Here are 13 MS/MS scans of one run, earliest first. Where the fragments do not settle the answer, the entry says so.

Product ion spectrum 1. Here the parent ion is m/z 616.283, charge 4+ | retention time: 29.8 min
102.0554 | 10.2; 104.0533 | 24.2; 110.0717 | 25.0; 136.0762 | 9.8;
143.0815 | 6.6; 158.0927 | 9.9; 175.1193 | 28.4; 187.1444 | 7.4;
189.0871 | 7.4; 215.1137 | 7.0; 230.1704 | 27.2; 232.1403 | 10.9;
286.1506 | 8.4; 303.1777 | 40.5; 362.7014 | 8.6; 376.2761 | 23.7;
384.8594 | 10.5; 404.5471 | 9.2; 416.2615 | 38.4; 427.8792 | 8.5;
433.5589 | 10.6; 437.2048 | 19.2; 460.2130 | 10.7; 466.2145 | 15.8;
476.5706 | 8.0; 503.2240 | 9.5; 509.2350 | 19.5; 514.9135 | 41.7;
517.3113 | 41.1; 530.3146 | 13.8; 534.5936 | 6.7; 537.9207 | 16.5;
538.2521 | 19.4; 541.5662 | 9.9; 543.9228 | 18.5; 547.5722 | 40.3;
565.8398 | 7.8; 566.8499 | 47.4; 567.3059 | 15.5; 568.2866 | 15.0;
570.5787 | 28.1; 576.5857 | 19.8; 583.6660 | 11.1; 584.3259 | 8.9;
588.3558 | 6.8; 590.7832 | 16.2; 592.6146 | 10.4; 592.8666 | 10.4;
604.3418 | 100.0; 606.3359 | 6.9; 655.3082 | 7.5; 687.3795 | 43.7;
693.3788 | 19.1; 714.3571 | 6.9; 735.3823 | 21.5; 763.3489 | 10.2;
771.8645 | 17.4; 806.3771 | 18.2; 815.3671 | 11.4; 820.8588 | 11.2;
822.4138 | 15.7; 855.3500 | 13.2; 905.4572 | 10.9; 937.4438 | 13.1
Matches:
- [+229.1629]-RNS[+79.9663]YRGHESEDSMSTLAGR	probable
Fragment assignments:
immonium E 102.0554
immonium M 104.0533
immonium H 110.0717
immonium Y 136.0762
y1-NH3 158.0927
y1 175.1193
ST internal 189.0871
y2-NH3 215.1137
tag ion 230.1704
y2 232.1403
y3-NH3 286.1506
y3 303.1777
y4 416.2615
b8+++ 437.2048
b9+++ 466.2145
b10+++ 509.2350
y5 517.3113
b11+++ 547.5722
b12+++ 576.5857
b7++ 590.7832
y6 604.3418
b8++ 655.3082
b10-H3PO4++ 714.3571
y7 735.3823
b10++ 763.3489
b11-H3PO4++ 771.8645
b11++ 820.8588
y8 822.4138
y9 937.4438

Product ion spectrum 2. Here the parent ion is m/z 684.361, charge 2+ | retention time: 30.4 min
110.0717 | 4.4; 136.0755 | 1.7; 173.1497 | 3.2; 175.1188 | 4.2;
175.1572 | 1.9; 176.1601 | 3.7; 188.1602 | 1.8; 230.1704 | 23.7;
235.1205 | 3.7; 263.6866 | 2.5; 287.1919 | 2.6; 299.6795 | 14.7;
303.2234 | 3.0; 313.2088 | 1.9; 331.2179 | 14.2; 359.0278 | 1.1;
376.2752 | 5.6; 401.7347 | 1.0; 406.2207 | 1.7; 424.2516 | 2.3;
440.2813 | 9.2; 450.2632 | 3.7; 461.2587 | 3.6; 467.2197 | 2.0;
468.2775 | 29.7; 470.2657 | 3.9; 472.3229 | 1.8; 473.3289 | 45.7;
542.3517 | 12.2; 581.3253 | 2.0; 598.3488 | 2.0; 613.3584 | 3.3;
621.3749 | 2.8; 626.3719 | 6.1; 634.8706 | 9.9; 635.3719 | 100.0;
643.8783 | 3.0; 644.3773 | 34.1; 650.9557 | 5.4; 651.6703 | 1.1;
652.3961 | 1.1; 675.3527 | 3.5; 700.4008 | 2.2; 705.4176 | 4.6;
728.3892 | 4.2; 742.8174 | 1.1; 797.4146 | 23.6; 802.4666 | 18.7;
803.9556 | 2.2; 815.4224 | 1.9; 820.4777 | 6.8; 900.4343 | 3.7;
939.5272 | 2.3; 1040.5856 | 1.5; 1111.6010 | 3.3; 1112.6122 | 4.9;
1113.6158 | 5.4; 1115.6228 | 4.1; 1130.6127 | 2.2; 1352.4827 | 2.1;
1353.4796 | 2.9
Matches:
- [+229.1629]-THPYS[+79.9663]PK[+229.1629]	confident
Fragment assignments:
immonium H 110.0717
immonium Y 136.0755
tag ion 230.1704
HP internal 235.1205
a1 303.2234
b1 331.2179
y1 376.2752
y5-H3PO4++ 401.7347
a2 440.2813
b2-H2O 450.2632
b2 468.2775
y6-H3PO4++ 470.2657
y2 473.3289
y3-H3PO4 542.3517
prec-H3PO4++ 635.3719
prec-H2O++ 675.3527
a4 700.4008
y4-H3PO4 705.4176
b4 728.3892
b5-H3PO4 797.4146
y5-H3PO4 802.4666
y5 900.4343
y6-H3PO4 939.5272

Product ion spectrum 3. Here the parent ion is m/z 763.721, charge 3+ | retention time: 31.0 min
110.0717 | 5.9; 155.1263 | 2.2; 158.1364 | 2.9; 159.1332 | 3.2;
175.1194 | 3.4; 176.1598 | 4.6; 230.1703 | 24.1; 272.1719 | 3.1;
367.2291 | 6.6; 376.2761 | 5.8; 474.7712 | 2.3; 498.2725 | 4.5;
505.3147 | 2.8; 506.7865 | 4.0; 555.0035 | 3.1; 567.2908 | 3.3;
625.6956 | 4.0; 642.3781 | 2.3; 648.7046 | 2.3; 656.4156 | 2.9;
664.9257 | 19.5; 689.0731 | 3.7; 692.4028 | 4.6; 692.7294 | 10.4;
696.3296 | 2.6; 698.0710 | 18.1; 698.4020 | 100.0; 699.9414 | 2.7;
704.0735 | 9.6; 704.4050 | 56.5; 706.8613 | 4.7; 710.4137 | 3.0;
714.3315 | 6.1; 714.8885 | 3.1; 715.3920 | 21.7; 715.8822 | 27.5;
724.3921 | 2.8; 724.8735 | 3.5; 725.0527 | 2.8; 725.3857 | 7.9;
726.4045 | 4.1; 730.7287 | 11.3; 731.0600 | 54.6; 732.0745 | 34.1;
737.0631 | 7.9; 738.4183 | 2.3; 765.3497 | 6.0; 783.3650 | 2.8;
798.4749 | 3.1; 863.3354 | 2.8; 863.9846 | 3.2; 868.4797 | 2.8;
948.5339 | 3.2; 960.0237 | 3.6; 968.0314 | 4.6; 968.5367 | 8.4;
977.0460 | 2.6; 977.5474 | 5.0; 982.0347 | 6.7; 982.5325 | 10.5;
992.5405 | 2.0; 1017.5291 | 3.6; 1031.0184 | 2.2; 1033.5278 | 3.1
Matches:
- [+229.1629]-HMS[+79.9663]ES[+79.9663]PNRK[+229.1629]VEK[+229.1629]	confident
Fragment assignments:
immonium H 110.0717
tag ion 230.1703
b1 367.2291
y1 376.2761
b2 498.2725
y2 505.3147
b3-H3PO4 567.2908
y7-NH3++ 656.4156
y7++ 664.9257
b4-H3PO4 696.3296
prec-H3PO4+++ 731.0600
b5-H3PO4 863.3354

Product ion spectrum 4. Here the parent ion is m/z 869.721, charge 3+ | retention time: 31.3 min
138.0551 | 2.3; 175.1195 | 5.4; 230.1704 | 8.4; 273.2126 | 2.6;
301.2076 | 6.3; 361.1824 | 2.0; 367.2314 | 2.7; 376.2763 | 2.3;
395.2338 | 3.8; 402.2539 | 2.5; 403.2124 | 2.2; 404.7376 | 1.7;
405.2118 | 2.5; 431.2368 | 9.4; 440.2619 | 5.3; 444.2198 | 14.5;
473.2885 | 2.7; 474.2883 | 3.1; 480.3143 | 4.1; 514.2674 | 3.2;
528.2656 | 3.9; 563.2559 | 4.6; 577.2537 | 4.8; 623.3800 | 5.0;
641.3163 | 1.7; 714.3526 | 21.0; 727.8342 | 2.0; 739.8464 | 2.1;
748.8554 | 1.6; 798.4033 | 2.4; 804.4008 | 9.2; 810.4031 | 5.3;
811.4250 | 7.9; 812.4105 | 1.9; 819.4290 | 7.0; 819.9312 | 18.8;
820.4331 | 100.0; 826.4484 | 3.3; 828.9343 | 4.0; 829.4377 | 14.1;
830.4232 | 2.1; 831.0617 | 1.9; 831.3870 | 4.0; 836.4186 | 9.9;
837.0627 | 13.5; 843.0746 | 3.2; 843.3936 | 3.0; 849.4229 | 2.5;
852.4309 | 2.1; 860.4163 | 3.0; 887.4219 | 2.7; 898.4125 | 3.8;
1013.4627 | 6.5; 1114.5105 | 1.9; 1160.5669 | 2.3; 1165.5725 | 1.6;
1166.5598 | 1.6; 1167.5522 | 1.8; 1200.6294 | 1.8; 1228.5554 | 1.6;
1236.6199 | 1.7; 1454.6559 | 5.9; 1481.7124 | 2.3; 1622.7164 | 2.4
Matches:
- [+229.1629]-APRS[+79.9663]PS[+79.9663]PAPENTPSDPADQGAR	probable
Fragment assignments:
y1 175.1195
tag ion 230.1704
a1 273.2126
b1 301.2076
b4++ 361.1824
y4 431.2368
b6-H3PO4++ 444.2198
b8-H3PO4++ 528.2656
b8++ 577.2537
b4-H3PO4 623.3800
b10-H3PO4++ 641.3163
y7 714.3526
y14++ 727.8342
b12-H3PO4++ 748.8554
prec-H3PO4+++ 837.0627
y10 1013.4627
y11 1114.5105
y12 1228.5554
y14 1454.6559

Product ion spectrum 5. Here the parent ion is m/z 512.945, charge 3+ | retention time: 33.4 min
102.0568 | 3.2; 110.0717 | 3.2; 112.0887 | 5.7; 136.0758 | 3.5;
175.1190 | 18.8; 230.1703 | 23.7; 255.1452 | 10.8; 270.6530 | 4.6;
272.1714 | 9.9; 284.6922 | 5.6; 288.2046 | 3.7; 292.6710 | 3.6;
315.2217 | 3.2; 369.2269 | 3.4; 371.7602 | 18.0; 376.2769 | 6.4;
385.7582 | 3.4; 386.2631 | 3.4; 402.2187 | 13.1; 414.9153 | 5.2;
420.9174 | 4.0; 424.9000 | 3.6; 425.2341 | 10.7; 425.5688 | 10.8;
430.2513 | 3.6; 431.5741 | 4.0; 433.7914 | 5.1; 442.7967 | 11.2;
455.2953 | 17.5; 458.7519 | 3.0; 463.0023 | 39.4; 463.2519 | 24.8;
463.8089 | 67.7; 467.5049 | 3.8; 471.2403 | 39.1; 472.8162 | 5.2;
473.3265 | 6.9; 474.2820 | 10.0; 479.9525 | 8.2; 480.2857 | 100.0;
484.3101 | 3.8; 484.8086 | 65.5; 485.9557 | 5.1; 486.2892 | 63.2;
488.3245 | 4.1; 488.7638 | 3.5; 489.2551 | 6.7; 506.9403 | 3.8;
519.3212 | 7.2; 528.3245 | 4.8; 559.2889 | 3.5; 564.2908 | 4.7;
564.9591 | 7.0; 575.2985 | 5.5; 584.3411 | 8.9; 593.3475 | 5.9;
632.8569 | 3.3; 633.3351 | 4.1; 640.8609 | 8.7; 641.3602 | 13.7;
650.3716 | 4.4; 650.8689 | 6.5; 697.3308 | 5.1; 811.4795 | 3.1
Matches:
- [+229.1629]-GDS[+79.9663]PELK[+229.1629]PR	confident
Fragment assignments:
y1 175.1190
tag ion 230.1703
y2-NH3 255.1452
y2 272.1714
y3++ 315.2217
y4++ 371.7602
b2 402.2187
b3-H3PO4 471.2403
prec-H3PO4+++ 480.2857
y6++ 484.8086
prec-H2O+++ 506.9403
y7-H3PO4++ 519.3212
b7-H3PO4++ 584.3411
b7++ 633.3351
b5-H3PO4 697.3308

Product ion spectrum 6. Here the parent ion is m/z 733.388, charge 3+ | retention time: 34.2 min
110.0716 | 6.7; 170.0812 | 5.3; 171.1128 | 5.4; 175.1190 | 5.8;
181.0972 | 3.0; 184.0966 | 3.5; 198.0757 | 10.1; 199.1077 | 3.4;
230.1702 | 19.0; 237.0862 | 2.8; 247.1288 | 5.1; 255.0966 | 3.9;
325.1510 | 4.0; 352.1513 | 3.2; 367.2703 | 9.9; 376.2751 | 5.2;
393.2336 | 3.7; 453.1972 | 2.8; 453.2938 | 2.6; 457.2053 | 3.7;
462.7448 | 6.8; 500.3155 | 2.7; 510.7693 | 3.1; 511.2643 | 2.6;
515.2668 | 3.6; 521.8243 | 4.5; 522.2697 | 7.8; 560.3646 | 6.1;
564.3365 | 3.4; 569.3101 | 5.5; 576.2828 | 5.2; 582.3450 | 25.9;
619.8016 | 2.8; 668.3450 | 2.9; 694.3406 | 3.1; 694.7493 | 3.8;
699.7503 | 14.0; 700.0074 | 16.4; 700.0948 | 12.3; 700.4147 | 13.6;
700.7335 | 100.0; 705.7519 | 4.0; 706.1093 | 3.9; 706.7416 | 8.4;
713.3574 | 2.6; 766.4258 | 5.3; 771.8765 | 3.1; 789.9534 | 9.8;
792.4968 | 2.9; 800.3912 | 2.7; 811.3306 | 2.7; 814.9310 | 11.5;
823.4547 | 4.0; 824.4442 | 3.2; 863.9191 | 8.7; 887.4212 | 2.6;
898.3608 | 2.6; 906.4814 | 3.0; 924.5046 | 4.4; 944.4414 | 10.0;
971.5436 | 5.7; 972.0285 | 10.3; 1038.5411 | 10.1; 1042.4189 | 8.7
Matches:
- [+229.1629]-YEPAAVS[+79.9663]EHGDK[+229.1629]K[+229.1629]	confident
Fragment assignments:
immonium H 110.0716
tag ion 230.1702
y2++ 367.2703
y1 376.2751
b1 393.2336
y4++ 453.2938
y5++ 521.8243
prec-H3PO4+++ 700.7335
y11-H3PO4++ 789.9534

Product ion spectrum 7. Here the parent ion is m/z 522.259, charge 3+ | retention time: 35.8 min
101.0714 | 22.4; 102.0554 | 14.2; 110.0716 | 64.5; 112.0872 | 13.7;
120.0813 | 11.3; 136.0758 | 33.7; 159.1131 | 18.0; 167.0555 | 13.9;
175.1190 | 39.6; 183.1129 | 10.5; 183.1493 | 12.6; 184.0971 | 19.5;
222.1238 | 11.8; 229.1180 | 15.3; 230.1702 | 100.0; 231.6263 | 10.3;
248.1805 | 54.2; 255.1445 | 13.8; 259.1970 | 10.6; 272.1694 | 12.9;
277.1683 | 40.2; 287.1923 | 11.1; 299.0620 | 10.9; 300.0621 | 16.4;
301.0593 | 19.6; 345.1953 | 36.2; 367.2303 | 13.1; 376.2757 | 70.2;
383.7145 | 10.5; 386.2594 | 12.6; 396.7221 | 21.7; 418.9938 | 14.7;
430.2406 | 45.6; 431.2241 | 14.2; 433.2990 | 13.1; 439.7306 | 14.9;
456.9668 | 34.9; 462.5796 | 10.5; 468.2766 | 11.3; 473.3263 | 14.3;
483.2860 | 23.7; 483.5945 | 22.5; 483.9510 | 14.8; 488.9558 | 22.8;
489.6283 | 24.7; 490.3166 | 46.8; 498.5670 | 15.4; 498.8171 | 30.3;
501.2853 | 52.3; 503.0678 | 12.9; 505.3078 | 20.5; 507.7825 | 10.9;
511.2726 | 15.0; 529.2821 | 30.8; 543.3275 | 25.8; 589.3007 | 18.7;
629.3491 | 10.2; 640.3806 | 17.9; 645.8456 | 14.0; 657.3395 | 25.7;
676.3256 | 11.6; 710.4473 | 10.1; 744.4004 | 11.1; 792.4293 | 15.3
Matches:
- [+229.1629]-DPSQTS[+79.9663]PLGTPR	probable
- [+229.1629]-DPSQT[+79.9663]SPLGTPR	unlikely
Positional isomers that this scan does not fully resolve.
Fragment assignments (first sequence):
immonium Q 101.0714
immonium R-NH3 112.0872
y1 175.1190
tag ion 230.1702
y2-NH3 255.1445
y2 272.1694
b1 345.1953
y4 430.2406
a3 501.2853
b3-H2O 511.2726
b3 529.2821
y5 543.3275
a4 629.3491
y6 640.3806
b4 657.3395

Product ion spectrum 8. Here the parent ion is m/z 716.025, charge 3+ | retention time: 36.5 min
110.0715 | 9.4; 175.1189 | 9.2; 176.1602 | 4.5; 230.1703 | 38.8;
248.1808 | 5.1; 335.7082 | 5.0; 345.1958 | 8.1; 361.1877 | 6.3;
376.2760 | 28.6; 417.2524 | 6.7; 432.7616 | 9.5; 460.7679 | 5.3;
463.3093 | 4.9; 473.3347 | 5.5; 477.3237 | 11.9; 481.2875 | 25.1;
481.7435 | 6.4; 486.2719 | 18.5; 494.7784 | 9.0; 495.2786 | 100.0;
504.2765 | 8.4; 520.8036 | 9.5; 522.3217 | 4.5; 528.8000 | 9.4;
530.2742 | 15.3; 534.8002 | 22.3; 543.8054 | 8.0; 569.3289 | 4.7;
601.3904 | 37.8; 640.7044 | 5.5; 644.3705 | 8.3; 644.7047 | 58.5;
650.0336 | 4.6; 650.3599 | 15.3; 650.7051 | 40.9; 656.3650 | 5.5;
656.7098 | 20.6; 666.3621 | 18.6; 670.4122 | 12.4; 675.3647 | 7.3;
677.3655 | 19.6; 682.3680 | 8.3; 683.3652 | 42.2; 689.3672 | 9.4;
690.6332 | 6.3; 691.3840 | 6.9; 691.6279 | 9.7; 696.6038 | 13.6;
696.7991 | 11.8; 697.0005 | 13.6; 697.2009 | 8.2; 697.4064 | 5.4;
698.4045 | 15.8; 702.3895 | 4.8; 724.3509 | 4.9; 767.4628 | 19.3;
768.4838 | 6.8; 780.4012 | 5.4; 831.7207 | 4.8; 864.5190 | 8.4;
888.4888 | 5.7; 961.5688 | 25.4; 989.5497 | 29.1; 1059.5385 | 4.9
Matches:
- [+229.1629]-DK[+229.1629]MSS[+79.9663]PPPS[+79.9663]PQK[+229.1629]	probable
Fragment assignments:
tag ion 230.1703
y4-H3PO4++ 335.7082
b1 345.1958
y1 376.2760
b3++ 417.2524
y6-H3PO4++ 432.7616
b4++ 460.7679
y7-H3PO4++ 481.2875
y6++ 481.7435
b5-H3PO4++ 495.2786
y7++ 530.2742
b6-H3PO4++ 543.8054
y3 601.3904
y4-H3PO4 670.4122
prec-H3PO4+++ 683.3652
b9-H3PO4++ 724.3509
y5-H3PO4 767.4628
y6-H3PO4 864.5190
y7-H3PO4 961.5688
b5-H3PO4 989.5497
y7 1059.5385

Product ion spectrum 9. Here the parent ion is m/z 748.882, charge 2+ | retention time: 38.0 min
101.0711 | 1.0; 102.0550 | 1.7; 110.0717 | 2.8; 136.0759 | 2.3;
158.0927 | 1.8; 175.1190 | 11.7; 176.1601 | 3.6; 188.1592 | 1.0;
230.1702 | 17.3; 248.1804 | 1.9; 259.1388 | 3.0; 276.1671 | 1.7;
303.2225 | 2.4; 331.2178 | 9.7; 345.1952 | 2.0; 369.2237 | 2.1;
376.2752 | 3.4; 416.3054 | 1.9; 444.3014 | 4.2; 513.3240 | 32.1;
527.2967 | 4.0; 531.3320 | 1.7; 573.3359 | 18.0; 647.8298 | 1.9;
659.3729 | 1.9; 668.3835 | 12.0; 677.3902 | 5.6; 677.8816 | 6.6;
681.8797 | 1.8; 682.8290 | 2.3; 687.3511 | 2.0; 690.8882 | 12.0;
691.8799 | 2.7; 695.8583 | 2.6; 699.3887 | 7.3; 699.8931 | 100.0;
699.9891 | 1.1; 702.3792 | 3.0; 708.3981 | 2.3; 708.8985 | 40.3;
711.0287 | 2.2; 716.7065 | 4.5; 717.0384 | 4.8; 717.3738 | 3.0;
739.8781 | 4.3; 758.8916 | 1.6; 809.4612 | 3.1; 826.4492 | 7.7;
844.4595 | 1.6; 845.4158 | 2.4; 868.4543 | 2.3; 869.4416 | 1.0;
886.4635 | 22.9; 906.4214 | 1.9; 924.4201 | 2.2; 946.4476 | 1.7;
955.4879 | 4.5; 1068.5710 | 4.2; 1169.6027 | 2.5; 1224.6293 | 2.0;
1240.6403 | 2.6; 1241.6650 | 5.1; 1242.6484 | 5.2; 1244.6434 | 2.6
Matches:
- [+229.1629]-TLS[+79.9663]PSEPTVTR	confident
Fragment assignments:
immonium E 102.0550
y1-NH3 158.0927
y1 175.1190
tag ion 230.1702
y2-NH3 259.1388
y2 276.1671
a1 303.2225
b1 331.2178
a2 416.3054
b2 444.3014
b3-H3PO4 513.3240
y5 573.3359
prec-H3PO4++ 699.8931
y6 702.3792
prec-H2O++ 739.8781
b6-H3PO4 826.4492
y8-H2O 868.4543
y8-NH3 869.4416
y8 886.4635
b6-H2O 906.4214
b6 924.4201
y9-H3PO4 955.4879
y10-H3PO4 1068.5710

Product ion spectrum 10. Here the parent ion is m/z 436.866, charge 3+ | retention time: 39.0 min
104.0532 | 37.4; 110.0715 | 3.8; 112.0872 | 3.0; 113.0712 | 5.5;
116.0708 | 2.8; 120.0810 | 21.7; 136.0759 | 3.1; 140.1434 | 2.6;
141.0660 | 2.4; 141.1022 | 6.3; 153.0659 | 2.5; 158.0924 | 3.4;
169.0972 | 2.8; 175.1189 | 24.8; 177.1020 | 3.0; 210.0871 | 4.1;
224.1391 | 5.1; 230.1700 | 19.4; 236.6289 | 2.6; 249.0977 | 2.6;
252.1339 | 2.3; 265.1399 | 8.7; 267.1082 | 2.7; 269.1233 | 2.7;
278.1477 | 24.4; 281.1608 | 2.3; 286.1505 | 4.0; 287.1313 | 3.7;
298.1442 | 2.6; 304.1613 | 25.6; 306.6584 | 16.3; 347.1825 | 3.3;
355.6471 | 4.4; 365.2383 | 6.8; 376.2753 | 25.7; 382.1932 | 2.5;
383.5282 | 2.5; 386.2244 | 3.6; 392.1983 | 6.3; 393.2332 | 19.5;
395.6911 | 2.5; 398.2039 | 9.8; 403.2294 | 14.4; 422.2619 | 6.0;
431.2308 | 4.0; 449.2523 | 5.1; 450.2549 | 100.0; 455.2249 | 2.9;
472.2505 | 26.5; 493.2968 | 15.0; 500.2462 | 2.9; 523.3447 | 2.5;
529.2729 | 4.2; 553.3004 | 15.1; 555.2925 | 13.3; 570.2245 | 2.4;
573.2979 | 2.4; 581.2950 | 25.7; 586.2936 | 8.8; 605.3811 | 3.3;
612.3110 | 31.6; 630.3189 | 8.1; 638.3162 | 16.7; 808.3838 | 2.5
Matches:
- [+229.1629]-YGMGTS[+79.9663]VER	confident
Fragment assignments:
immonium M 104.0532
immonium R-NH3 112.0872
immonium Y 136.0759
y1-NH3 158.0924
y1 175.1189
tag ion 230.1700
y4-H3PO4++ 236.6289
y2-H2O 286.1505
y2-NH3 287.1313
y2 304.1613
y6-H2O++ 355.6471
a1 365.2383
b1 393.2332
y3 403.2294
a2 422.2619
b2 450.2549
y4-H3PO4 472.2505
a3 553.3004
y4 570.2245
y5-H3PO4 573.2979
b3 581.2950
y6-H3PO4 630.3189
b4 638.3162
b6-H3PO4 808.3838

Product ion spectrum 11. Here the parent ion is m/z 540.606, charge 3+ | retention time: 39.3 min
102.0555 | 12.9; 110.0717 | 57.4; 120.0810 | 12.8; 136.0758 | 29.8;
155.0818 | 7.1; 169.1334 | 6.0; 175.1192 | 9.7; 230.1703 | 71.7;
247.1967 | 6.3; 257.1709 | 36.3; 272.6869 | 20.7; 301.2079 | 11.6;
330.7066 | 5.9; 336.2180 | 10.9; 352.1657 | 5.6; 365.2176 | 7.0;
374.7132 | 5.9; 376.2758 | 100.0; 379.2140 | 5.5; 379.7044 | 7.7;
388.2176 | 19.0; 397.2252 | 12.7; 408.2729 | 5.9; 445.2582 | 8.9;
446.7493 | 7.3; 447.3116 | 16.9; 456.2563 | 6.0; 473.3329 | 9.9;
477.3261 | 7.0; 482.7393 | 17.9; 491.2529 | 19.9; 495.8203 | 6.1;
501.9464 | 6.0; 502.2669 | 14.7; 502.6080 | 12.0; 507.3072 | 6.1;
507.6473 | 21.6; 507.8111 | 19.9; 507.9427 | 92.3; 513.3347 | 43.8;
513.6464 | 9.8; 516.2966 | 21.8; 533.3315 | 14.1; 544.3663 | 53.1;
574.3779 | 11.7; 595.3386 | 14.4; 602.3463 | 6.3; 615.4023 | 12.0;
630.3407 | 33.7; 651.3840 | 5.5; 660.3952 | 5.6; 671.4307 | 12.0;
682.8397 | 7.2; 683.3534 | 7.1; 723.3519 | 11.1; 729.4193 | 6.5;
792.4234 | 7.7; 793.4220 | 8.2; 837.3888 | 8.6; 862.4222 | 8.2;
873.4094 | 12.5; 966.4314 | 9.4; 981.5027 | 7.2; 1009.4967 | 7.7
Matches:
- [+229.1629]-ASGANYS[+79.9663]FHK[+229.1629]	confident
Fragment assignments:
immonium H 110.0717
immonium F 120.0810
immonium Y 136.0758
tag ion 230.1703
y2++ 257.1709
b1 301.2079
y3++ 330.7066
y4-H3PO4++ 365.2176
y1 376.2758
b3 445.2582
y5-H3PO4++ 446.7493
prec-H3PO4+++ 507.9427
y2 513.3347
b4 516.2966
a5 602.3463
b5 630.3407
y3 660.3952
y4-H3PO4 729.4193
b7-H3PO4 862.4222
b8-H3PO4 1009.4967

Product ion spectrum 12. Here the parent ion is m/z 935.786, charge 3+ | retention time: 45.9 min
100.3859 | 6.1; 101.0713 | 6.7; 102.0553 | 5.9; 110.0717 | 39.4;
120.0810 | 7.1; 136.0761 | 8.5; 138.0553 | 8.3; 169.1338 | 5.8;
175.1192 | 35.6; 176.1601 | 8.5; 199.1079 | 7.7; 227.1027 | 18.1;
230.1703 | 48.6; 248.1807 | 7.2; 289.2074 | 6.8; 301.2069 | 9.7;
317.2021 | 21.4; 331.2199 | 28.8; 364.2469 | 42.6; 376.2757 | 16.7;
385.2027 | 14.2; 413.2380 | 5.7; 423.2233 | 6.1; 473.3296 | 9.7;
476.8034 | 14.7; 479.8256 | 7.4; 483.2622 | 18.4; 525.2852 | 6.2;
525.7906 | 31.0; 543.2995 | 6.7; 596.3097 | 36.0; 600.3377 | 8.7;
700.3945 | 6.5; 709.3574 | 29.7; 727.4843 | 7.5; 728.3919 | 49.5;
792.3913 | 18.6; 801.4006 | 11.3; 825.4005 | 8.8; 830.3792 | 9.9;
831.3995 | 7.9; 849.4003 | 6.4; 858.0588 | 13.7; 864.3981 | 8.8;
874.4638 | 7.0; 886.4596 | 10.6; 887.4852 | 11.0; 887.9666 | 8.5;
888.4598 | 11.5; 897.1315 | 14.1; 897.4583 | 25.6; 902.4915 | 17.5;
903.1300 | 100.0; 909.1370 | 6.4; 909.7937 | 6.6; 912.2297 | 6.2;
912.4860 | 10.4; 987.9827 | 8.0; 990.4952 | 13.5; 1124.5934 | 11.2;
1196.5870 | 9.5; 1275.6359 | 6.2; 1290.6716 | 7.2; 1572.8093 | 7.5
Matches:
- [+229.1629]-SPWQPPTTPS[+79.9663]PEPEPVPEPDRR	probable
Fragment assignments:
immonium Q 101.0713
immonium E 102.0553
y1 175.1192
PT internal 199.1079
PE internal 227.1027
tag ion 230.1703
a1 289.2074
b1 317.2021
y2 331.2199
y6++ 385.2027
PEPV internal 423.2233
y8++ 483.2622
y4-H2O 525.2852
y4 543.2995
y10++ 596.3097
b3 600.3377
a4 700.3945
y12++ 709.3574
b4 728.3919
y14-H3PO4++ 792.3913
prec-H3PO4+++ 903.1300
y18-H3PO4++ 990.4952
b8 1124.5934
b10-H3PO4 1290.6716

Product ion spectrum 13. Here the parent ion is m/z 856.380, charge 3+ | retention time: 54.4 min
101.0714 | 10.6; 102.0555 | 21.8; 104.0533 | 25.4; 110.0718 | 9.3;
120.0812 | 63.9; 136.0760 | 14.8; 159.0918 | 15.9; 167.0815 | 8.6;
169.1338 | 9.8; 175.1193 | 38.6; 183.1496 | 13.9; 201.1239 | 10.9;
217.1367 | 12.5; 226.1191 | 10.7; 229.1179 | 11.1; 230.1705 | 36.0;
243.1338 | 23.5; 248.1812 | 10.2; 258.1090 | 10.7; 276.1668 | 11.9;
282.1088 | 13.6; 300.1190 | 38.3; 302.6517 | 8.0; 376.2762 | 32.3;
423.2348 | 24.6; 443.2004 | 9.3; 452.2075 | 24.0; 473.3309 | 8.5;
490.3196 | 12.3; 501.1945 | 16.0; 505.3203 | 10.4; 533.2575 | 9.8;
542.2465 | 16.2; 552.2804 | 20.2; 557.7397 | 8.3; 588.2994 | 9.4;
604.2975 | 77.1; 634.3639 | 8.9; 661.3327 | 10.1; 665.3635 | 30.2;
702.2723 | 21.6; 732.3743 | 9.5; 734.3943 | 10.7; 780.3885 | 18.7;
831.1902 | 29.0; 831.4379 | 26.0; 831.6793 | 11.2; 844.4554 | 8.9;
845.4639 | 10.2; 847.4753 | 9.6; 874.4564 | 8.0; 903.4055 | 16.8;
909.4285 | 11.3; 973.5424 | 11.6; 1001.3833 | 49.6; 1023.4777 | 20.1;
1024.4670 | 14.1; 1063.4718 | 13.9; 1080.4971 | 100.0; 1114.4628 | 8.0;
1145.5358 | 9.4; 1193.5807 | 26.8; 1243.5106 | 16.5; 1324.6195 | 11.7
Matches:
- [+229.1629]-SM[+15.9949]S[+79.9663]APSDLEMIGNEDLEFTR	possible
- [+229.1629]-S[+79.9663]M[+15.9949]SAPSDLEMIGNEDLEFTR	possible
Positional isomers that this scan does not fully resolve.
Fragment assignments (first sequence):
immonium E 102.0555
immonium M 104.0533
immonium F 120.0812
y1 175.1193
DL-CO internal 201.1239
DL internal 229.1179
tag ion 230.1705
LE internal 243.1338
y2 276.1668
PSD-H2O internal 282.1088
PSD internal 300.1190
y3 423.2348
b3-H3PO4 533.2575
PSDLE internal 542.2465
y4 552.2804
b4-H3PO4 604.2975
y5 665.3635
b4 702.2723
y6 780.3885
b7-H3PO4 903.4055
y7 909.4285
b7 1001.3833
y8 1023.4777
y9-NH3 1063.4718
y9 1080.4971
b8 1114.4628
b9-H3PO4 1145.5358
y10 1193.5807
b9 1243.5106
y11 1324.6195

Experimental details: Material from Mus musculus was analysed. The study maps protein phosphorylation in mouse liver at day 5 after partial hepatectomy, the termination phase of liver regeneration. It compares this with control liver. Samples were TMT-labelled and pooled, fractionated by high-pH reverse-phase chromatography, and phosphopeptides were enriched before LC-MS/MS. The sample: material: liver; extract: phosphopeptides (IMAC enrichment). The peptides come from proteins digested with trypsin. Instrument = Q Exactive Plus; fragmentation = HCD.